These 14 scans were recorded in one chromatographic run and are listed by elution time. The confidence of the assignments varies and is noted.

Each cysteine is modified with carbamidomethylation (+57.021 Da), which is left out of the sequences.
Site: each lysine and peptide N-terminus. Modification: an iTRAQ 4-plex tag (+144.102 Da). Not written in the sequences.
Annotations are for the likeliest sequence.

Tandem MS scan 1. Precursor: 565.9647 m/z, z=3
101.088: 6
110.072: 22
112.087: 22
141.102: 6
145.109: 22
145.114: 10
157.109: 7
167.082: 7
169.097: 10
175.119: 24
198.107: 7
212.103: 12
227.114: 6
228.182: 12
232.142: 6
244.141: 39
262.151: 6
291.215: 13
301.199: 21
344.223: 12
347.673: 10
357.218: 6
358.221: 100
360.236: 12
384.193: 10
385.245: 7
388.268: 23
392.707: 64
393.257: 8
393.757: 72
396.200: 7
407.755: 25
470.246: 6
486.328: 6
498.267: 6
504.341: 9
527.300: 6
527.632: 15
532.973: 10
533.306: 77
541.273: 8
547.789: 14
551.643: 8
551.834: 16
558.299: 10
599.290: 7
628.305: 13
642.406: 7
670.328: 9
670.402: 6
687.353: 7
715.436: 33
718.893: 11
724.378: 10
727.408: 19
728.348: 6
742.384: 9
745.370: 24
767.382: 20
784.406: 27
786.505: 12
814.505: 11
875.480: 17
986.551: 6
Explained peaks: 358.221 [b4(2+)], 533.306 [precursor-H3PO4(3+)], 392.707 [y7-H3PO4(2+)], 244.141 [y2-H2O], 715.436 [b4], 784.406 [y7-H3PO4], 407.755 [b5(2+)], 175.119 [y1], 112.087 [imm R-NH3], 145.109 [tag ion], 301.199 [b3(2+)], 547.789 [y10-H3PO4(2+)], 212.103 [internal PN], 786.505 [a5], 814.505 [b5], 169.097 [internal PA], 504.341 [b2], 157.109 [y1-H2O], 687.353 [y6-H3PO4], 262.151 [y2], 141.102 [internal PA-CO], 486.328 [b2-H2O], 232.142 [b1]
Match: SKPNVPAES[Phospho]RSR, more likely than not / SKPNVPAESRS[Phospho]R, less likely
The site of the modification is ambiguous.
Protein: Serine/arginine-rich splicing factor 4 (Srsf4, Q8VE97)
Location: 445-456

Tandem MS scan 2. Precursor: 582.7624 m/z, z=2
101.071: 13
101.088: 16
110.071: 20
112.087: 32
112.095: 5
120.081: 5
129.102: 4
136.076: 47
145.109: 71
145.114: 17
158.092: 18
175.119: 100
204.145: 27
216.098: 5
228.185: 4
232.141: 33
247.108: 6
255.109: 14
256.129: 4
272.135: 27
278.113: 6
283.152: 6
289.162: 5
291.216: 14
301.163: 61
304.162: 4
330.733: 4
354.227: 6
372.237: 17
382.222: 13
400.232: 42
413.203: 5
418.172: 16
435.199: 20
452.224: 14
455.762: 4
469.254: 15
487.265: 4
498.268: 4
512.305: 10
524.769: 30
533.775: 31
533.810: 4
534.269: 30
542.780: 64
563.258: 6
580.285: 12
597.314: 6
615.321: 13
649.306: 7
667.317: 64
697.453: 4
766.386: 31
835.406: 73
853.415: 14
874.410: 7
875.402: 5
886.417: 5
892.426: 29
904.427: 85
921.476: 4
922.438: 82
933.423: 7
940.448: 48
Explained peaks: 175.119 [y1], 835.406 [y7-H3PO4], 145.109 [tag ion], 667.317 [y5], 301.163 [b2-H3PO4], 136.076 [imm Y], 400.232 [b3-H3PO4], 232.141 [b1], 112.087 [imm R-NH3], 766.386 [y6], 533.775 [precursor-H3PO4(2+)], 892.426 [b7-H3PO4], 204.145 [a1], 272.135 [y2-NH3], 435.199 [y3-NH3], 158.092 [y1-NH3], 452.224 [y3], 101.071 [imm Q], 615.321 [b5-H3PO4], 580.285 [y4], 649.306 [y5-H2O], 278.113 [internal YN], 563.258 [y4-NH3], 289.162 [y2], 216.098 [internal SQ], 487.265 [b4-H3PO4]
Match: SS[Phospho]VSQYNR, highly likely
Protein: Dedicator of cytokinesis protein 11 (Dock11, A2AF47)
Location: 1266-1273

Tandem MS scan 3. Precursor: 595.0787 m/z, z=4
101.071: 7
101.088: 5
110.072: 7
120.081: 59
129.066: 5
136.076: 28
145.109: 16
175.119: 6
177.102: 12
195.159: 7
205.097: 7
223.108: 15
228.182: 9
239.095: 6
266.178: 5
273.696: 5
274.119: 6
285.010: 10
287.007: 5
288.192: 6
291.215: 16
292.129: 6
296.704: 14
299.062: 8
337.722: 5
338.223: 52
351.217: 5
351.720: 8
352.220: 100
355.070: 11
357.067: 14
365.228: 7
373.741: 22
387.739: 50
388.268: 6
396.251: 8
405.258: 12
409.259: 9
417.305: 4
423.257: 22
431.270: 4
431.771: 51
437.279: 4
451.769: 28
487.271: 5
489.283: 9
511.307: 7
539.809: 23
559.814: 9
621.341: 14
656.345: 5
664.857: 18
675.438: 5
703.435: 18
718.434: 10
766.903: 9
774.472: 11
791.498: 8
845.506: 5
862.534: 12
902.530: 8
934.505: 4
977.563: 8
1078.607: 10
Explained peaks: 352.220 [b4(2+)], 120.081 [imm F], 431.771 [y5(2+)], 387.739 [b5(2+)], 451.769 [b7(2+)], 136.076 [imm Y], 539.809 [y7(2+)], 423.257 [b6(2+)], 664.857 [y9(2+)], 703.435 [b4], 145.109 [tag ion], 291.215 [y1], 621.341 [y8(2+)], 177.102 [internal GF-CO], 862.534 [y5], 405.258 [y2], 774.472 [b5], 1078.607 [y7], 766.903 [y11(2+)], 559.814 [b9-H2O(2+)], 489.283 [y6(2+)], 902.530 [b7], 977.563 [y6], 396.251 [y4(2+)], 791.498 [y4], 101.071 [imm Q], 205.097 [internal GF], 292.129 [internal GFS], 288.192 [b3(2+)], 274.119 [internal GFS-H2O], 845.506 [b6], 656.345 [y9-NH3(2+)], 129.066 [internal AG], 675.438 [a4], 417.305 [b1]
Match: KTGQAAGFSYTDANKNK, almost certain
Protein: Cytochrome c, somatic (Cycs, P62897)
Location: 40-56

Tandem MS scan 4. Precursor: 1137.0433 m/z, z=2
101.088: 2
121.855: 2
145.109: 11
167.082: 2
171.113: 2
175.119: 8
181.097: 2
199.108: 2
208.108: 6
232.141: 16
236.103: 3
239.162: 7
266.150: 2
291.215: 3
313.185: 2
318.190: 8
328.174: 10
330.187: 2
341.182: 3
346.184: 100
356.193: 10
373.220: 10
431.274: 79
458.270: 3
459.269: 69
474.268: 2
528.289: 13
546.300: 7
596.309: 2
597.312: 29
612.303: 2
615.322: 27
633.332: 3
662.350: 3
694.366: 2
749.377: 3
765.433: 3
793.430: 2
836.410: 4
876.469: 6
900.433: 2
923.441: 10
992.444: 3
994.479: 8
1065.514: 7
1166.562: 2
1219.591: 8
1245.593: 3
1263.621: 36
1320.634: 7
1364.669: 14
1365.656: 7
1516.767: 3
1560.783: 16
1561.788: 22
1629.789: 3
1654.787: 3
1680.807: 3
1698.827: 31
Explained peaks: 346.184 [b2], 431.274 [a3], 459.269 [b3], 1263.621 [y13], 615.322 [b5-H3PO4], 1561.788 [y16 iso1], 232.141 [b1], 1560.783 [y16], 1364.669 [y14], 528.289 [b4-H2O], 145.109 [tag ion], 923.441 [y9], 328.174 [b2-H2O], 373.220 [y3], 356.193 [y3-NH3], 318.190 [a2], 175.119 [y1], 994.479 [y10], 546.300 [b4], 1065.514 [y11], 836.410 [y8], 749.377 [y7], 341.182 [internal PTAA], 662.350 [y6], 1166.562 [y12], 199.108 [internal TP], 474.268 [y4], 171.113 [internal TP-CO], 181.097 [internal TP-H2O]
Match: SNISS[Phospho]PVTPTAASSSSTTPTR, almost certain

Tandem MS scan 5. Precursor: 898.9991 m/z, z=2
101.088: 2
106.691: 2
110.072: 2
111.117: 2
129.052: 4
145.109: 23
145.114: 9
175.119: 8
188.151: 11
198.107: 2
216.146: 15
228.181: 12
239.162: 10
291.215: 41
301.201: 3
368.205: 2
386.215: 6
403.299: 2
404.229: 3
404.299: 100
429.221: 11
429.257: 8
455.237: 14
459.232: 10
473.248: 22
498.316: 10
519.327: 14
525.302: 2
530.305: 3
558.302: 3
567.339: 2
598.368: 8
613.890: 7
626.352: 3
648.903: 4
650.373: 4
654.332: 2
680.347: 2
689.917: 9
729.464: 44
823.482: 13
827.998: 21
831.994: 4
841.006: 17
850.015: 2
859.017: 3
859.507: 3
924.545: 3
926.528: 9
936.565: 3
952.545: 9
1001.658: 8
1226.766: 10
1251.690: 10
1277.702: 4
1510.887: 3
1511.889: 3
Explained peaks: 404.299 [y2], 729.464 [y5], 291.215 [y1], 145.109 [tag ion], 473.248 [b4-H3PO4], 216.146 [b1], 519.327 [y3], 823.482 [internal PQKPLD], 188.151 [a1], 498.316 [internal PQK], 1226.766 [y8], 1001.658 [y6], 598.368 [internal KPLD], 613.890 [y8(2+)], 386.215 [b3-H2O], 404.229 [b3], 850.015 [precursor-H3PO4(2+)]
Match: ASTS[Phospho]PQKPLDLK, almost certain
Protein: Nuclear receptor corepressor 2 (Ncor2, Q9WU42)
Location: 952-963

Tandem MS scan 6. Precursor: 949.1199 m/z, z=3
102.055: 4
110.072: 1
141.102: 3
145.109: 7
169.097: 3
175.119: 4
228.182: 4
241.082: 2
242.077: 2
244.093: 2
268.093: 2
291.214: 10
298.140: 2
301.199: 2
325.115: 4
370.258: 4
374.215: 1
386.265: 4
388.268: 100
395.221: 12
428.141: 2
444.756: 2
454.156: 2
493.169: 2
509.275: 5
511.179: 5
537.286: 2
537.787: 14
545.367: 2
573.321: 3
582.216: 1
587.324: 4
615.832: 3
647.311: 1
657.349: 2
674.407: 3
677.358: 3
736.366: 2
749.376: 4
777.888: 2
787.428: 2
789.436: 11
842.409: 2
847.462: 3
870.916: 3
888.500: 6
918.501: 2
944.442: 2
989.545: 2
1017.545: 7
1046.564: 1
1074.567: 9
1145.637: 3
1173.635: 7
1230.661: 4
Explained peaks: 388.268 [y2], 537.787 [b7(2+)], 395.221 [b4(2+)], 789.436 [b4], 291.214 [y1], 1074.567 [b7], 145.109 [tag ion], 1173.635 [b8], 1017.545 [b6], 888.500 [b5], 509.275 [b6(2+)], 587.324 [b8(2+)], 1230.661 [b9], 102.055 [imm E], 370.258 [y2-H2O], 1145.637 [a8], 615.832 [b9(2+)], 847.462 [y7], 674.407 [b3], 677.358 [y5], 918.501 [y8], 444.756 [b5(2+)], 545.367 [b2], 244.093 [internal GEG], 989.545 [y9], 657.349 [b10-H3PO4(2+)], 1046.564 [y10]
Match: QKEDVEGVGT[Phospho]SDGEGAAGLSSDPK, more likely than not / QKEDVEGVGTS[Phospho]DGEGAAGLSSDPK, less likely
The site of the modification is ambiguous.
Protein: Anaphase-promoting complex subunit CDC26 (Cdc26, Q99JP4)
Location: 32-55

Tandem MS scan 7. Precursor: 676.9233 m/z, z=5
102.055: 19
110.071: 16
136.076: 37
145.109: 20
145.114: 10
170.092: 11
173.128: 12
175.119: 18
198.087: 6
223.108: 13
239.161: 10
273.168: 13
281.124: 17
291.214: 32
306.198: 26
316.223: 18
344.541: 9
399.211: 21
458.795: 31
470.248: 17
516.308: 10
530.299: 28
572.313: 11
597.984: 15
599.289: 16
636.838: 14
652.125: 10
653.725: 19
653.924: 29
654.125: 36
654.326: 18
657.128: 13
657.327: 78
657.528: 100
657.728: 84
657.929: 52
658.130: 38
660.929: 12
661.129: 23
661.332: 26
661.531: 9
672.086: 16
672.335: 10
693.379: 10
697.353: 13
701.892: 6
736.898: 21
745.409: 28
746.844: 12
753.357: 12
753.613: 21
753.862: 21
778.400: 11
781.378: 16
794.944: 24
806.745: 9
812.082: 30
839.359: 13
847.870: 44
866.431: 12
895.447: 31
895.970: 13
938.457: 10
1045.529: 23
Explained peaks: 657.528 [precursor-H3PO4(5+) iso1], 657.728 [precursor-H3PO4(5+) iso2], 657.327 [precursor-H3PO4(5+)], 657.929 [precursor-H3PO4(5+) iso3], 847.870 [b15-H3PO4(2+)], 136.076 [imm Y], 291.214 [y1], 895.447 [y22(3+)], 458.795 [y6(2+)], 812.082 [y20(3+)], 745.409 [y11(2+)], 530.299 [y12(3+)], 306.198 [y6(3+)], 794.944 [y12(2+)], 1045.529 [y17(2+)], 399.211 [b3-H3PO4], 736.898 [y11-NH3(2+)], 145.109 [tag ion], 102.055 [imm E], 316.223 [y4(2+)], 470.248 [b4-H3PO4], 599.289 [b5-H3PO4], 636.838 [y9-NH3(2+)], 697.353 [y17(3+)], 895.970 [y14(2+)], 273.168 [b1], 746.844 [b13-H3PO4(2+)], 866.431 [y21(3+)], 572.313 [y8-NH3(2+)], 778.400 [y19(3+)], 938.457 [y23(3+)], 693.379 [y10-NH3(2+)], 516.308 [y7(2+)], 344.541 [y7(3+)], 701.892 [y10(2+)]
Match: QGS[Phospho]AESYTSRPSDSDVSLEEDREALRK, almost certain
Protein: Voltage-dependent L-type calcium channel subunit beta-1 (Cacnb1, Q8R3Z5)
Location: 57-83

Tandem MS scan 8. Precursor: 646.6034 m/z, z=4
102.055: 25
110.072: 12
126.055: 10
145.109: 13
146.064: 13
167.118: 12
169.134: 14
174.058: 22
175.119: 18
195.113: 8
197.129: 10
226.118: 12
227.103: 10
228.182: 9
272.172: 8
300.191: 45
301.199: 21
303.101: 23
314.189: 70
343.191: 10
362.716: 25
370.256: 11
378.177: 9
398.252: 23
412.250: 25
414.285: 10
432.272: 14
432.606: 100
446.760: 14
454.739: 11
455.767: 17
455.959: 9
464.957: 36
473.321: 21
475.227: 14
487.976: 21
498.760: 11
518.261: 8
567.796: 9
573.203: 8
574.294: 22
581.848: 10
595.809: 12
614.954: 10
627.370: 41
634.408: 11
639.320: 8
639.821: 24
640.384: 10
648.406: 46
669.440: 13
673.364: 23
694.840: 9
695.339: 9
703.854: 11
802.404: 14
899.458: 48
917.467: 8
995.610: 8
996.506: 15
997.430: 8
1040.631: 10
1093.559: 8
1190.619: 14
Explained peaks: 432.606 [b9(3+)], 314.189 [b4(2+)], 899.458 [y9-H3PO4], 648.406 [b9(2+)], 300.191 [internal VSI], 627.370 [b4], 464.957 [b10(3+)], 362.716 [b5(2+)], 102.055 [imm E], 412.250 [b6(2+)], 673.364 [y7-H3PO4], 574.294 [y6-H3PO4], 473.321 [internal SIK], 455.767 [b7(2+)], 996.506 [y10-H3PO4], 169.134 [internal PV-CO], 446.760 [b7-H2O(2+)], 802.404 [y8-H3PO4], 1190.619 [y12-H3PO4], 475.227 [y5-H3PO4], 145.109 [tag ion], 669.440 [internal PVSIK], 167.118 [internal PP-CO], 226.118 [internal PQ], 595.809 [y12-H3PO4(2+)], 370.256 [internal KP], 498.760 [y10-H3PO4(2+)], 227.103 [internal PE], 197.129 [internal PV], 1093.559 [y11-H3PO4], 573.203 [y5], 518.261 [internal PPPPE], 195.113 [internal PP], 997.430 [y9]
Match: RTPQPVSIKPPPPEVVSRGS[Phospho]S, more likely than not / RTPQPVSIKPPPPEVVS[Phospho]RGSS, less likely / RTPQPVSIKPPPPEVVSRGSS[Phospho], less likely
The site of the modification is ambiguous.
Protein: Protein CASC3 (Casc3, Q8K3W3)
Location: 678-698

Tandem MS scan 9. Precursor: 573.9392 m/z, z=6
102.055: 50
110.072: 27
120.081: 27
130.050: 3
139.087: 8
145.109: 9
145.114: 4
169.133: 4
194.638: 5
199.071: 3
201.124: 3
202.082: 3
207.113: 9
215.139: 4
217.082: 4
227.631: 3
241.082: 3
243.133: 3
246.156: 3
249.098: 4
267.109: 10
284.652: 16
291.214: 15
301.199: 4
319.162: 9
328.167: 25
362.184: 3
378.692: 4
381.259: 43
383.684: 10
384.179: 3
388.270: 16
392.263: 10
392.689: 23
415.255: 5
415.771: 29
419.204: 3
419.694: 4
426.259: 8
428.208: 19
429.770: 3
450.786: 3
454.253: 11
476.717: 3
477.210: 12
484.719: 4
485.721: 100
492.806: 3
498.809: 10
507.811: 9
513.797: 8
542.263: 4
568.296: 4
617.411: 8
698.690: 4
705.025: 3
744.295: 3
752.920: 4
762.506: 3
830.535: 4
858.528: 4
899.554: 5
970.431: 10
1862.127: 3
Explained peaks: 485.721 [b8(2+)], 102.055 [imm E], 381.259 [y4(2+)], 415.771 [y5-H3PO4(2+)], 120.081 [imm F], 110.072 [imm H], 328.167 [b5(2+)], 392.689 [b6(2+)], 428.208 [b7(2+)], 284.652 [b4(2+)], 291.214 [y1], 477.210 [b8-NH3(2+)], 454.253 [b3], 267.109 [internal EH], 970.431 [b8], 392.263 [y2], 383.684 [b6-H2O(2+)], 145.109 [tag ion], 507.811 [y7-H3PO4(2+)], 319.162 [b5-H2O(2+)], 426.259 [a3], 830.535 [y5-H3PO4], 249.098 [internal EH-H2O], 217.082 [internal SE], 542.263 [b9(2+)], 419.694 [b7-NH3(2+)], 568.296 [b4], 215.139 [internal LE-CO], 227.631 [b3(2+)], 243.133 [internal LE], 476.717 [b8-H2O(2+)], 246.156 [b1], 199.071 [internal SE-H2O], 384.179 [b6-NH3(2+)], 202.082 [internal NS], 419.204 [b7-H2O(2+)]
Match: TAHNSEADLEESFNEHELEPSS[Phospho]PKTK, almost certain
Protein: PHD finger protein 6 (Phf6, Q9D4J7)
Location: 134-159

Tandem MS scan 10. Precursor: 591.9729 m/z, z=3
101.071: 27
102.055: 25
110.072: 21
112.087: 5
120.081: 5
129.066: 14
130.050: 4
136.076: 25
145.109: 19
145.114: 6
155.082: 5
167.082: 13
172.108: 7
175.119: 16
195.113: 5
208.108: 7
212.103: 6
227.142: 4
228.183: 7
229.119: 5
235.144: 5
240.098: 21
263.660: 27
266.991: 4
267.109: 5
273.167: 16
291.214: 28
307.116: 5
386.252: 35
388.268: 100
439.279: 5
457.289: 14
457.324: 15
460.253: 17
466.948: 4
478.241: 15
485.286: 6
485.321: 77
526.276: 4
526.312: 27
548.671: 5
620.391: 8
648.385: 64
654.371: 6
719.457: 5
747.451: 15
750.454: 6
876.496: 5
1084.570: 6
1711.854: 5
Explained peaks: 388.268 [y2], 485.321 [b3], 648.385 [b4], 386.252 [b2], 291.214 [y1], 101.071 [imm Q], 136.076 [imm Y], 102.055 [imm E], 145.109 [tag ion], 273.167 [b1], 747.451 [b5], 457.324 [a3], 129.066 [internal AG], 457.289 [y3-H3PO4], 620.391 [a4], 719.457 [a5], 229.119 [internal VE], 876.496 [b6]
Match: QLVYVEQAGSS[Phospho]PK, highly likely / QLVYVEQAGS[Phospho]SPK, less likely
The site of the modification is ambiguous.
Protein: Rho GTPase-activating protein 39 (Arhgap39, P59281)
Location: 393-405

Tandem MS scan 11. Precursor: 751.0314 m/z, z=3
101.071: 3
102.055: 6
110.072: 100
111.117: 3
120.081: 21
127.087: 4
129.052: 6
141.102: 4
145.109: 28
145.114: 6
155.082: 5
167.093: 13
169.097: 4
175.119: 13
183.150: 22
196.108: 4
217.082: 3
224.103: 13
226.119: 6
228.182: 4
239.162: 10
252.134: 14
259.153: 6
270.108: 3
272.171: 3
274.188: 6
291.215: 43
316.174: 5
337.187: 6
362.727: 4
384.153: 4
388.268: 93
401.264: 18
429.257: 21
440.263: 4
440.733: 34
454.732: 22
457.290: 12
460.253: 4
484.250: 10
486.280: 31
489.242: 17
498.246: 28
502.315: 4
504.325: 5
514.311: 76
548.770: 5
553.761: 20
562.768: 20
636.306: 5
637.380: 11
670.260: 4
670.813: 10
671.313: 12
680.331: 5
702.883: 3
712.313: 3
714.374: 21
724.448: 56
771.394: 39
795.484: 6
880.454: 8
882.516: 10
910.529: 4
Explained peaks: 110.072 [imm H], 388.268 [y2], 514.311 [y4-H3PO4], 724.448 [y6-H3PO4], 291.215 [y1], 771.394 [b7], 486.280 [b4], 145.109 [tag ion], 498.246 [b9(2+)], 454.732 [b8(2+)], 120.081 [imm F], 714.374 [b6], 429.257 [b3], 562.768 [b10(2+)], 553.761 [b10-H2O(2+)], 401.264 [a3], 489.242 [b9-H2O(2+)], 671.313 [b12-H2O(2+) iso1], 457.290 [y3-H3PO4], 882.516 [y8-H3PO4], 670.813 [b12-H2O(2+)], 102.055 [imm E], 795.484 [y7-H3PO4], 274.188 [y1-NH3], 259.153 [b1], 636.306 [b11(2+)], 316.174 [b2], 155.082 [internal GP], 141.102 [internal AP-CO], 169.097 [internal AP], 127.087 [internal GP-CO], 362.727 [y6-H3PO4(2+)], 217.082 [internal SE]
Match: NGIGPMGHSEFSAPIGS[Phospho]PK, almost certain
Protein: Protein bicaudal C homolog 1 (Bicc1, Q99MQ1)
Location: 822-840

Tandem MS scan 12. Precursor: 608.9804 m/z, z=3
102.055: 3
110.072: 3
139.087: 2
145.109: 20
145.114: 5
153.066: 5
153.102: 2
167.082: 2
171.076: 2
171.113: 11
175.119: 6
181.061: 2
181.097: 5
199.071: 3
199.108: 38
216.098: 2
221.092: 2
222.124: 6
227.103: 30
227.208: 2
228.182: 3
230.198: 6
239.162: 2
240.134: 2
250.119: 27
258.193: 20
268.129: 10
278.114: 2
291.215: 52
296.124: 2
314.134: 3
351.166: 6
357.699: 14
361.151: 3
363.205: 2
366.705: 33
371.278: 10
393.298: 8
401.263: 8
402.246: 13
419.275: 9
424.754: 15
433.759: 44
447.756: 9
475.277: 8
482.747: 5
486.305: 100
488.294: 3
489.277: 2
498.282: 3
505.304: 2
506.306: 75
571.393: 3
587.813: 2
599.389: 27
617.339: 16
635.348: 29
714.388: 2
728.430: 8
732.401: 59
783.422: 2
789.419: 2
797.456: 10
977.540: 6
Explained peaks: 486.305 [b3], 506.306 [y3], 732.401 [y5], 291.215 [y1], 199.108 [internal PT], 366.705 [y5(2+)], 227.103 [internal PE], 635.348 [y4], 599.389 [b4], 258.193 [b1], 145.109 [tag ion], 617.339 [y4-H2O], 357.699 [y5-H2O(2+)], 402.246 [y2-NH3], 171.113 [internal PT-CO], 371.278 [b2], 797.456 [b6-H3PO4], 419.275 [y2], 728.430 [b5], 401.263 [y2-H2O], 230.198 [a1], 181.097 [internal PT-H2O], 102.055 [imm E], 314.134 [internal PES], 571.393 [a4], 488.294 [y3-H2O], 489.277 [y3-NH3], 296.124 [internal PES-H2O], 216.098 [internal SQ], 714.388 [y5-H2O]
Match: LIDLES[Phospho]PTPESQK, almost certain
Protein: Signal-induced proliferation-associated 1-like protein 1 (Sipa1l1, Q8C0T5)
Location: 1523-1535

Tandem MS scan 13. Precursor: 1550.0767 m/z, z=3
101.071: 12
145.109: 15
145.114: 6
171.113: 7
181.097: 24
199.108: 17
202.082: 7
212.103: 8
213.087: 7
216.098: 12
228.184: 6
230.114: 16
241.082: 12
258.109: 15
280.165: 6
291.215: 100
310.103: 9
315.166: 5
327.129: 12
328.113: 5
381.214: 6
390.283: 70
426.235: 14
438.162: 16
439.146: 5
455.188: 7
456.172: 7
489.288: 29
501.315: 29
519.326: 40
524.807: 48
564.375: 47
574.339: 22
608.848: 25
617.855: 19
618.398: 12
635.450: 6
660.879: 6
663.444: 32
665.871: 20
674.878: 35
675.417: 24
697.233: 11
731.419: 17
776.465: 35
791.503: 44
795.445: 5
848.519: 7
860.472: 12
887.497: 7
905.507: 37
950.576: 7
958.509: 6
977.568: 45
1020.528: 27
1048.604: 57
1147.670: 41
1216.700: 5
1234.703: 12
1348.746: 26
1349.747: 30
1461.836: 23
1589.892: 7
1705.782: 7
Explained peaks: 291.215 [y1], 390.283 [y2], 1048.604 [b7], 524.807 [b7(2+)], 564.375 [b2], 977.568 [b6], 791.503 [b4], 1147.670 [b8], 519.326 [y3], 905.507 [y7], 674.878 [b10(2+)], 776.465 [y6], 663.444 [b3], 1349.747 [b10 iso1], 489.288 [b6(2+)], 501.315 [y3-H2O], 1020.528 [y8], 1348.746 [b10], 608.848 [b9-H2O(2+)], 181.097 [internal TP-H2O], 675.417 [y5], 1461.836 [b11], 574.339 [b8(2+)], 665.871 [b10-H2O(2+)], 617.855 [b9(2+)], 199.108 [internal TP], 731.419 [b11(2+)], 230.114 [internal QT], 258.109 [internal QE], 145.109 [tag ion], 426.235 [internal PTVQ], 618.398 [y4], 101.071 [imm Q], 1234.703 [b9], 212.103 [internal QT-H2O], 171.113 [internal AV], 848.519 [b5], 1705.782 [y14-NH3], 887.497 [y7-H2O], 202.082 [internal SN], 1589.892 [b12], 958.509 [b15-H3PO4(2+)], 635.450 [a3], 1216.700 [b9-H2O], 795.445 [b12(2+)], 315.166 [internal SNI]
Match: FKVQGEAVSNIQENT[Phospho]QTPTVQEESEEEEVDETGVEVK, about even / FKVQGEAVSNIQENTQT[Phospho]PTVQEESEEEEVDETGVEVK, less likely / FKVQGEAVSNIQENTQTPTVQEES[Phospho]EEEEVDETGVEVK, less likely / FKVQGEAVSNIQENTQTPT[Phospho]VQEESEEEEVDETGVEVK, less likely
The site of the modification is ambiguous.
Protein: Nascent polypeptide-associated complex subunit alpha (Naca, Q60817)
Location: 143-179

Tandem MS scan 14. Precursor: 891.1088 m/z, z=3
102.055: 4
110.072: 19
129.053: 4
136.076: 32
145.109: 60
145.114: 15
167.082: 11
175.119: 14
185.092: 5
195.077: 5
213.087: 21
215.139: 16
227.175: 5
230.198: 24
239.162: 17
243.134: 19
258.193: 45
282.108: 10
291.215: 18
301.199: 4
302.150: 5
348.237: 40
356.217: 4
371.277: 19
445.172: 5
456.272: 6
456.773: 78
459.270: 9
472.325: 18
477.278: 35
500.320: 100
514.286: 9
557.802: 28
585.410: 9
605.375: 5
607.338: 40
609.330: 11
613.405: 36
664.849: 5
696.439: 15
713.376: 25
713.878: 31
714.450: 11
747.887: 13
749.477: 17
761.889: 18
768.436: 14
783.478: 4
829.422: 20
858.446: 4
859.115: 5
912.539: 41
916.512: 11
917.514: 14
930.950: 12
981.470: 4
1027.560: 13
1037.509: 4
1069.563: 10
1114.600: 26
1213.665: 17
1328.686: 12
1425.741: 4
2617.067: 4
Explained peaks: 500.320 [b3], 456.773 [y5(2+)], 145.109 [tag ion], 258.193 [b1], 912.539 [y5], 348.237 [y2], 607.338 [y8(2+)], 613.405 [b4], 477.278 [y3], 136.076 [imm Y], 713.878 [y10(2+) iso1], 557.802 [y7(2+)], 1114.600 [y7], 713.376 [y10(2+)], 230.198 [a1], 213.087 [internal PD], 829.422 [y12-H3PO4(2+)], 243.134 [internal LE], 371.277 [b2], 291.215 [y1], 472.325 [a3], 749.477 [y4], 1213.665 [y8], 215.139 [internal LT], 696.439 [b5-H2O], 1027.560 [y6], 747.887 [y11-H3PO4(2+)], 1328.686 [y9], 916.512 [b7], 714.450 [b5], 514.286 [y6(2+)], 459.270 [y3-H2O], 585.410 [a4], 664.849 [y9(2+)], 185.092 [internal PD-CO], 356.217 [internal LEL], 1425.741 [y10], 858.446 [precursor-H3PO4(3+)], 102.055 [imm E], 783.478 [b6-H2O], 1037.509 [y16-H3PO4(2+)]
Match: LLELTSDYS[Phospho]PDVSDYKEGK, almost certain
Protein: Coilin (Coil, Q5SU73)
Location: 478-496

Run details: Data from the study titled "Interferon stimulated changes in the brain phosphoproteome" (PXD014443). The biological source of the sample is Mus musculus. Sample details: material: primary astrocytes; extract: singly phosphorylated peptides; fraction: 2. The digestion used trypsin. Run on Q Exactive.